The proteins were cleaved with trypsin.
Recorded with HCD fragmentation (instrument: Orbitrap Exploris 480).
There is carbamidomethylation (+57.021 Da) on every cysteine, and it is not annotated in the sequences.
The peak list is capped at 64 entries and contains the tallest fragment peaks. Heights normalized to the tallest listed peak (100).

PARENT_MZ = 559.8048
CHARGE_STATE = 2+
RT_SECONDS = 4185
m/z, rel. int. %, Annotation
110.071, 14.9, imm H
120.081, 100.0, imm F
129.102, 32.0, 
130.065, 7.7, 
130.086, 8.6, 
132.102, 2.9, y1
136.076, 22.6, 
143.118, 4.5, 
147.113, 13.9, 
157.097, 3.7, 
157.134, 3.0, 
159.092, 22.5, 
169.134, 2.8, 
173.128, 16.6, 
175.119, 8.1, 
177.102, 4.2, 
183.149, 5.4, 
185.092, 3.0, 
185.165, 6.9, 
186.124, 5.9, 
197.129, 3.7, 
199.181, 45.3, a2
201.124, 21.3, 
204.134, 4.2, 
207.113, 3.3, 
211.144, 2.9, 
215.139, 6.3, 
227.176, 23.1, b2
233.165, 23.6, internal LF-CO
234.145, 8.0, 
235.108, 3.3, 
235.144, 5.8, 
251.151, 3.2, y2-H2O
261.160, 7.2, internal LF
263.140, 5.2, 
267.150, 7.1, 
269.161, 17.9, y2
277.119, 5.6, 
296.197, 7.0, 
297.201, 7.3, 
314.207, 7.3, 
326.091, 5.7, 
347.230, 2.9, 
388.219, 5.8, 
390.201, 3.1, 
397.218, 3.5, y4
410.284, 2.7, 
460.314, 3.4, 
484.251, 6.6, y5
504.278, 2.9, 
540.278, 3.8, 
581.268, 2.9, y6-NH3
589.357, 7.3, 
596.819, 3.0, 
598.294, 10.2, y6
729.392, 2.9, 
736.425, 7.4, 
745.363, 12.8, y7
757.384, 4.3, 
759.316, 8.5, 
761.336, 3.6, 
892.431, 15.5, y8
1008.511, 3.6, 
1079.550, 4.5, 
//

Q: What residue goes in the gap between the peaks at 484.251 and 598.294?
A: Spacing 114.043 -> asparagine (N), residue mass 114.043.

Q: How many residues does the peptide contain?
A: The peptide has 10 residues.

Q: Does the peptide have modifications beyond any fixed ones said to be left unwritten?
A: No, nothing to report.

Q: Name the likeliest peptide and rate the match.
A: LLFFNSGAHL
Confidence in the match: secure
Lower-ranked matches: none found

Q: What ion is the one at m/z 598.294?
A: m/z 598.294 represents y6, namely the last 6 residues (NSGAHL), charge 1+.

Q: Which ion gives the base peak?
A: The peak at m/z 120.081 is imm F: the immonium ion of phenylalanine.

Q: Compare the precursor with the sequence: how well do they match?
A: m/z (calc) = 559.8033; error = +2.7 ppm.

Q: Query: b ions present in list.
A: b2.